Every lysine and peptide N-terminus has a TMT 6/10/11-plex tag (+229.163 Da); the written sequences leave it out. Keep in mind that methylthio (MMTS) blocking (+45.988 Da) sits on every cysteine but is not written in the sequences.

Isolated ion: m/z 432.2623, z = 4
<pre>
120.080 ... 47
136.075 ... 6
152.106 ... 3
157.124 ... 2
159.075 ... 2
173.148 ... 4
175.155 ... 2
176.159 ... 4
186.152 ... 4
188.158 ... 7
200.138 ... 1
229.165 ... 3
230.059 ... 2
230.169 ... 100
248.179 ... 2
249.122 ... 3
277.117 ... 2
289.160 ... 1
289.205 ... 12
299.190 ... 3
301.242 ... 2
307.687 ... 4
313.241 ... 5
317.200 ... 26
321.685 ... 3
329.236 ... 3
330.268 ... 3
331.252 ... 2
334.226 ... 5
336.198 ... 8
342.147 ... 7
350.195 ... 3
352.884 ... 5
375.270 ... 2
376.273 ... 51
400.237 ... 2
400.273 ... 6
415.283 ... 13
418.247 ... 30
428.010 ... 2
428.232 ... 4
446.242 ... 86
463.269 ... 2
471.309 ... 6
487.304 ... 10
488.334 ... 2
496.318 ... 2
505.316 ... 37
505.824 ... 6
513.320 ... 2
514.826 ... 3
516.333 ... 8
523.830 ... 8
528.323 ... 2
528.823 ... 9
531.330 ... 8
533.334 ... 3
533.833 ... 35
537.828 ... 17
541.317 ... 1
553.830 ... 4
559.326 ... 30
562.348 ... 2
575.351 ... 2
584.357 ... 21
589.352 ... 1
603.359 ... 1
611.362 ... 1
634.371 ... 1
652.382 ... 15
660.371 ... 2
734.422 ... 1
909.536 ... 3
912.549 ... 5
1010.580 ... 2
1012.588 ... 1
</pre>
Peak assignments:
ion	m/z
y1	376.273
y2	505.316
y3	652.382
y5++	533.833
y6++	584.357
b1	317.200
b2	446.242
b3	559.326
b4	660.371
b6++	537.828
b7++	611.362
y2-H2O	487.304
y3-H2O	634.371
y4-H2O++	496.318
y6-H2O++	575.351
b2-H2O	428.232
b3-H2O	541.317
b6-H2O++	528.823
a1	289.205
a2	418.247
a3	531.330
TG internal	159.075
FE-CO internal	249.122
FE internal	277.117
GK internal	415.283
TGK internal	516.333
GKF internal	562.348
Imm-F	120.080
whole tag	230.169
Matches: {"SELTGKFEK": "99%"}
Mods: only the fixed ones
Elemental formula: C70[13C]12H135N14[15N]3O22
Mass error: -4.6 ppm
Intensity explained: 78%
Bonds covered: 7 of 8
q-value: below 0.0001

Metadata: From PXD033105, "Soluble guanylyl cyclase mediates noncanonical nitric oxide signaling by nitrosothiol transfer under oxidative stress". The study covers Mus musculus and Rattus norvegicus. Enzyme: trypsin. Measurements were performed with Q Exactive HF as the instrument.